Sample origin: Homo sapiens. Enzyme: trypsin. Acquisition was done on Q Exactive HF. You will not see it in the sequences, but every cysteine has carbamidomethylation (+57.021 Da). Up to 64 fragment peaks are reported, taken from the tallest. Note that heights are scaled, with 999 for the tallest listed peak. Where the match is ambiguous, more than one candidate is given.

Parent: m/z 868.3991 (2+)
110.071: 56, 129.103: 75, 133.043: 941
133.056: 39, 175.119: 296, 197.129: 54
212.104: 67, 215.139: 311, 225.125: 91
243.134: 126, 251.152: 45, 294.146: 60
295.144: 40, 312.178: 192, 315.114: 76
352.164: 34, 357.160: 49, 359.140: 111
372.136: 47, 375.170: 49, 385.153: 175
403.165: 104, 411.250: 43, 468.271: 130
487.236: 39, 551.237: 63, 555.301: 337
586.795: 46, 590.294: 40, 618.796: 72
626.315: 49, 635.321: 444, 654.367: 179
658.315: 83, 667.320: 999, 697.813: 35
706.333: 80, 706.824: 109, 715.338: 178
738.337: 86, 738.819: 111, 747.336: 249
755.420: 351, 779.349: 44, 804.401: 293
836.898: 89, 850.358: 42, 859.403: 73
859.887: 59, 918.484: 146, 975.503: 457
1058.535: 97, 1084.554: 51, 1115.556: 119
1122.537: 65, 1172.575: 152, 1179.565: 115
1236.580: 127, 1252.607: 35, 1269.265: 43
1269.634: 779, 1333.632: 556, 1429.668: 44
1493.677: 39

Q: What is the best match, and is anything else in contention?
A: EICPGGM(+15.99)GYTVSGVHR
Match confidence: 0.99

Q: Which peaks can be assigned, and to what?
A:
175.119,y1 +R
312.178,y2 +H
411.250,y3 +V
468.271,y4 +G
555.301,y5 +S
654.367,y6 +V
755.420,y7 +T
918.484,y8 +Y
975.503,y9 +G
1122.537,y10 +M(+15.99)
1179.565,y11 +G
590.294,y11^2
1236.580,y12 +G
618.796,y12^2
1333.632,y13 +P
667.320,y13^2
1493.677,y14 +C
747.336,y14^2
243.134,b2 +EI
403.165,b3 +C
1058.535,y10-64
1115.556,y11-64
1172.575,y12-64
586.795,y12-64^2
1269.634,y13-64
635.321,y13-64^2
658.315,y13-18^2
1429.668,y14-64
715.338,y14-64^2
738.337,y14-18^2
738.819,y14-17^2
225.125,b2-18
385.153,b3-18
215.139,a2
375.170,a3
859.403,parent-18^2
859.887,parent-17^2
212.104,int PGG
315.114,int CPG
359.140,int PGGM(+15.99)
372.136,int CPGG
110.071,immonium H
133.043,immonium C(cam)